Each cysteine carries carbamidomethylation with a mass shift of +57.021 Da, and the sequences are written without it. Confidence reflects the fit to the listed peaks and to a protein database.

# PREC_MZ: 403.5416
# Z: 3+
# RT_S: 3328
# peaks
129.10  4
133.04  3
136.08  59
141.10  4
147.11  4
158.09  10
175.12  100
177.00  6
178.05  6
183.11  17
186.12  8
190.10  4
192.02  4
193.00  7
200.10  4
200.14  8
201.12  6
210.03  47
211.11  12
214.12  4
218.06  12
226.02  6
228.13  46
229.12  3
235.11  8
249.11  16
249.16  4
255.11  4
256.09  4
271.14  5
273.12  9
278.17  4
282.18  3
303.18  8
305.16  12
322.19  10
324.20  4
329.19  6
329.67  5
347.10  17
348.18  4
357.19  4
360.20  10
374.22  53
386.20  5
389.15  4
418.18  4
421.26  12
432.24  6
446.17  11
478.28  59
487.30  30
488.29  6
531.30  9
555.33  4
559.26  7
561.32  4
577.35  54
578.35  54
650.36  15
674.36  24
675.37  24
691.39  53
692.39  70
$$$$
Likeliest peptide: GCEVLYIAQR - confident, 99%
Mods: only the fixed ones
Elemental formula: C52H85N15O16S
Precursor mass error: +0.8 ppm
Explained intensity: 33%
Protein match: Uncharacterized protein (CHLRE_01g010400v5, A8HP72)
Residues: 114-123
Organism: Chlamydomonas reinhardtii
Observed mass: 1207.603 Da
Order taken from the database: G1-C2
Marked peaks:
175.12	y1
303.18	y2
374.22	y3
487.30	y4
650.36	y5
218.06	b2
347.10	b3
446.17	b4
559.26	b5
158.09	y1-NH3
357.19	y3-NH3
418.18	a4
389.15	internal CEV
133.04	immonium C(cam)
136.08	immonium Y
Probably mixed in: INVGVFR, charge 2, m/z 402.74; its peaks: b2 228.13, y2 322.19, y3 421.26, y4 478.28, y5 577.35, y6 691.39

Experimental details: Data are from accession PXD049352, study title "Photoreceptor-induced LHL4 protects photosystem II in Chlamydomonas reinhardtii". The sample under study is from Chlamydomonas reinhardtii. The study examines how the LHC-like protein LHL4, induced by UV-B and blue light photoreceptor signalling in Chlamydomonas reinhardtii, protects photosystem II under light stress. Crosslinking mass spectrometry was applied to LHL4-containing blue native gel bands from thylakoids to map its interaction with monomeric photosystem II core complexes. Proteolysis was carried out with trypsin. Spectrometer: Orbitrap Exploris 480.